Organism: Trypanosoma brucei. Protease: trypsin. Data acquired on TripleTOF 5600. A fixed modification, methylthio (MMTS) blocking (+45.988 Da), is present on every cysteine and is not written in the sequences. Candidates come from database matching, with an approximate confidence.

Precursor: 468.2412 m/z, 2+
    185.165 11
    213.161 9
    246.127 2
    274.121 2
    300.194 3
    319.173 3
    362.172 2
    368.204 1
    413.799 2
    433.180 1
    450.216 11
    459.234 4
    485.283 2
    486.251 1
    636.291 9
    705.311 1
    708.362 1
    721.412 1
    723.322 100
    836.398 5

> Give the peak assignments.
y3 +SGR 319.173
y4 +M 450.216
y5 +W 636.291
y6 +S 723.322
y6++ 362.172
y7 +I 836.398
b2 +VI 213.161
b3 +S 300.194
y4-NH3 433.180
y6-H2O 705.311
a2 185.165
parent-H2O++ 459.234
internal-SW-CO 246.127
internal-SW 274.121

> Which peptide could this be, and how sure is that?
VISWMSGR - secure, 99%